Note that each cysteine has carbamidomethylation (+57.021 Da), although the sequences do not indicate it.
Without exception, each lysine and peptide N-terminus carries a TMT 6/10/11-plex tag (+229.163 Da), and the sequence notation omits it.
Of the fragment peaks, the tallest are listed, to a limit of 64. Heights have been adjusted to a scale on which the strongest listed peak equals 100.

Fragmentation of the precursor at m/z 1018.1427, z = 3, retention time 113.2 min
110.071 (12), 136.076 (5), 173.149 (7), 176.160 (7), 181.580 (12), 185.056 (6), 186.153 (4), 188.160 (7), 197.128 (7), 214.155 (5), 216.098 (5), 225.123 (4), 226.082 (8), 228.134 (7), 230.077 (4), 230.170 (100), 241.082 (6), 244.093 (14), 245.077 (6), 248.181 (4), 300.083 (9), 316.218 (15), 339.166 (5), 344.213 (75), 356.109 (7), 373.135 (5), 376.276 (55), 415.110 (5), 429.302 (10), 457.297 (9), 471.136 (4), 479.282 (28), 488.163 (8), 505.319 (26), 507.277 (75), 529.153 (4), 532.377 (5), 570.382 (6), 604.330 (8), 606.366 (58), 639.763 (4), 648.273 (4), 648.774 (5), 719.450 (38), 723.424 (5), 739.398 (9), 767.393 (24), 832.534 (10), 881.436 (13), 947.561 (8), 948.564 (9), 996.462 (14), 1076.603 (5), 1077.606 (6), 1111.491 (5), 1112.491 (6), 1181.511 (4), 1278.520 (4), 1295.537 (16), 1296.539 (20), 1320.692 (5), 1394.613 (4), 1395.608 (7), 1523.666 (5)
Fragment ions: whole tag = 230.17, b(2) = 507.28, b(1) = 344.21, y(3) = 606.37, y(1) = 376.28, y(4) = 719.45, a(2) = 479.28, y(2) = 505.32, b(4) = 767.39, b(9)-H3PO4 iso1 = 1296.54, b(9)-H3PO4 = 1295.54, a(1) = 316.22, b(6) = 996.46, internal NE = 244.09, b(5) = 881.44, y(5) = 832.53, a(4) = 739.40, y(6) iso1 = 948.56, y(6) = 947.56, b(3) = 604.33, internal NE-H2O = 226.08, internal NEED = 488.16, b(10)-H3PO4 iso1 = 1395.61, internal VQ = 228.13, internal ED = 245.08, y(7) iso1 = 1077.61, b(7) iso1 = 1112.49, immonium Y = 136.08, internal NEE = 373.14, b(7) = 1111.49, y(7) = 1076.60, internal NE-CO = 216.10, b(10)-H3PO4 = 1394.61, internal ND = 230.08
First choice: NYPYNDDS[Phospho]DVQLNEEDIITEK
Probability: 99%
Alternative assignments: n/a
Chemical formula: C123[13C]8H201N28[15N]2O51P
Calculated monoisotopic mass: 3051.4004 Da
Intensity explained: 79%
Bond coverage: 14 of 20
Source protein: Basal complex protein BCP1 (PF3D7_1436200, Q8ILA2)

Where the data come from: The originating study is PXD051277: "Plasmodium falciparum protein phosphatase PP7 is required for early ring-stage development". In terms of species, the sample is from Plasmodium falciparum 3D7. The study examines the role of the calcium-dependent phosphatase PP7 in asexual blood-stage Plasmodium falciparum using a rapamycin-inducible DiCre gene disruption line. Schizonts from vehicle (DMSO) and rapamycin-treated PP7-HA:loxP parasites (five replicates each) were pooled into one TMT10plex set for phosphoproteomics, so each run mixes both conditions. The digest was prepared with trypsin. Mass spectrometer Orbitrap Eclipse, fragmentation HCD.